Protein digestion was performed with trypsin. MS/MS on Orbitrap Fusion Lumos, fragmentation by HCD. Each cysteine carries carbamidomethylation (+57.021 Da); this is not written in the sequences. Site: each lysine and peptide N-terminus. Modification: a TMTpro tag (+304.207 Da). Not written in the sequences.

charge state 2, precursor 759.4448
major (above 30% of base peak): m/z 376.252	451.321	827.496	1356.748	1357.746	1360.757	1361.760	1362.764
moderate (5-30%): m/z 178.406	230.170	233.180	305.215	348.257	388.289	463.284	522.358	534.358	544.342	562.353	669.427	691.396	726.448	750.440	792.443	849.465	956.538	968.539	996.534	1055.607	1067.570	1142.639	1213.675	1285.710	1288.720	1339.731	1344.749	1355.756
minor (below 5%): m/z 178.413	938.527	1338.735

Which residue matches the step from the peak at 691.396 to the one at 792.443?
Measured gap 101.047 versus residue mass 101.048: a match to threonine (T).

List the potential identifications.
1) ASVETGFAK (confidence 99%)

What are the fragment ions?
451.32  y1
827.50  y5
376.25  b1
691.40  b4
996.53  b7
522.36  y2
1067.57  b8
956.54  y6
1142.64  y8
726.45  y4
463.28  b2
562.35  b3
792.44  b5
849.47  b6
305.22  cleaved tag
750.44  precursor-H2O++
1055.61  y7
669.43  y3
968.54  a7
348.26  a1
534.36  a3
544.34  b3-H2O
938.53  y6-H2O

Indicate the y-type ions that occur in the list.
y1, y2, y3, y4, y5, y6, y7 and y8.

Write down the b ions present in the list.
b1, b2, b3, b4, b5, b6, b7 and b8.

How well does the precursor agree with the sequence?
Computed m/z 759.4446, giving +0.3 ppm error.

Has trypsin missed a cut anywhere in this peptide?
No.